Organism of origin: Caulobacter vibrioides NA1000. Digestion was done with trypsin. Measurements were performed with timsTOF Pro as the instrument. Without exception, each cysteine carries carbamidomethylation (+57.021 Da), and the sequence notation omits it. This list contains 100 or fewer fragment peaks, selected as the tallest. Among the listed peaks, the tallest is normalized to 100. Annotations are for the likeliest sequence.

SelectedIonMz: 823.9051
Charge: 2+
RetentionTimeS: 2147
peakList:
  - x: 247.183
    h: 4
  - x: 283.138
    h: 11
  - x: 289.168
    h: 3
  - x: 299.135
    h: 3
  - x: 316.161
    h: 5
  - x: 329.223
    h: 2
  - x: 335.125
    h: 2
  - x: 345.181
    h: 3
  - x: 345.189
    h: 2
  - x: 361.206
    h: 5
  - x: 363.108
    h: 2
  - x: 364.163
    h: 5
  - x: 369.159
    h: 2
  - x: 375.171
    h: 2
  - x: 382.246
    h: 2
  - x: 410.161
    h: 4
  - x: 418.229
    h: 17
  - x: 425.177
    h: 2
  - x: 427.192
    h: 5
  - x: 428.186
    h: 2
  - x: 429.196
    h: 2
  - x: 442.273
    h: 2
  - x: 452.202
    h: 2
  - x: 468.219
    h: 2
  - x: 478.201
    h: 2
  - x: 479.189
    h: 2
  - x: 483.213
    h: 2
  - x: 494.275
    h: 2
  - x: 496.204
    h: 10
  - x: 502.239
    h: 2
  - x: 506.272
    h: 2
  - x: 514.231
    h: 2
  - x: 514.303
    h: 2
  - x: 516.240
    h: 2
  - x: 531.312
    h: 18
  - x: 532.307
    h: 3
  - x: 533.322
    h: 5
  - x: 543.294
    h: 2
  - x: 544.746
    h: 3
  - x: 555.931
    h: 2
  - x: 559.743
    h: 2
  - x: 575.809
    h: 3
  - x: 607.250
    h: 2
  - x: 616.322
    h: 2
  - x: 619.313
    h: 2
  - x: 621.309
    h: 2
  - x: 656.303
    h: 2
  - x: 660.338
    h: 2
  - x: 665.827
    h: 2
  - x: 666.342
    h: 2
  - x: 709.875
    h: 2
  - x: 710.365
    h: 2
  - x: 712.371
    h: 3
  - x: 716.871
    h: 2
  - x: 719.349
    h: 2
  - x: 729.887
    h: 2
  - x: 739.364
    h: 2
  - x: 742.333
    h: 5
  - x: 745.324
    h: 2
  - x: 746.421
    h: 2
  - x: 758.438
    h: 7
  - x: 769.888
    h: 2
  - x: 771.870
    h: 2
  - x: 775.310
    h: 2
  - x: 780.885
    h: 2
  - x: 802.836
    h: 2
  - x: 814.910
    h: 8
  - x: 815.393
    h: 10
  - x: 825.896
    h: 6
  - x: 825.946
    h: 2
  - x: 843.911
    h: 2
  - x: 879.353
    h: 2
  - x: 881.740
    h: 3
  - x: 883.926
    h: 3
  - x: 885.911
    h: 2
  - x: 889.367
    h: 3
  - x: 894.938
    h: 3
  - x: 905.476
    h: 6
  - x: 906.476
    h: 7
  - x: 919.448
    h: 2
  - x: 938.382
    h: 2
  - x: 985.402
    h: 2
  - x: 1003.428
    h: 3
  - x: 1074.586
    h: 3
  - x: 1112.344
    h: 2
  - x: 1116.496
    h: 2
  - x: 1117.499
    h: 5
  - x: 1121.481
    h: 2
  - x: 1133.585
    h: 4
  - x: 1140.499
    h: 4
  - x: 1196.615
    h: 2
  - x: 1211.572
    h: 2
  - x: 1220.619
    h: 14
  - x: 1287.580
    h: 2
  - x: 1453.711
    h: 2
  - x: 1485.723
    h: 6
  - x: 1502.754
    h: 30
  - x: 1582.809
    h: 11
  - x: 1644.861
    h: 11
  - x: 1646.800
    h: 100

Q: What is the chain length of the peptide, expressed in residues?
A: It contains 16 residues.

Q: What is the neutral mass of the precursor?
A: Applying (m/z − 1.00728) × 2 yields 1645.796 Da.

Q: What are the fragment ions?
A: y3 +DVK = 361.206; y4 +G = 418.229; y5 +I = 531.312; y7 +NI = 758.438; y8 +M(ox) = 905.476; y10 +EV = 1133.585; y11 +S = 1220.619; y14 +PGQ = 1502.754; b4 = 299.135; b5 +Q = 427.192; b6 +S = 514.231; b8 +EV = 742.333; b9 +M(ox) = 889.367; b11 +NI = 1116.496; y14-NH3 = 1485.723; y15-NH3(2+) = 771.870; b5-NH3 = 410.161; b10-H2O = 985.402; b12-H2O = 1211.572; prec-H2O(2+) = 814.910; prec-NH3(2+) = 815.393; prec = 1646.800; internal-PGQ = 283.138; internal-M(ox)NI = 375.171; y8 13C = 906.476

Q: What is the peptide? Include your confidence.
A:
1) SGPGQSEVM(ox)NIIGDVK (confidence 99%)

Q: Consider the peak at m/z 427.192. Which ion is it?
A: Peak at m/z 427.192, assigned b5: the first 5 residues (SGPGQ), charge 1+.

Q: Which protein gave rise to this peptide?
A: Ribose-phosphate pyrophosphokinase (prs, B8GZV1), residues 195 to 210.

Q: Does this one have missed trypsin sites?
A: No missed sites.

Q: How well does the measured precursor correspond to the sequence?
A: Calc. m/z 823.9063, error -1.5 ppm.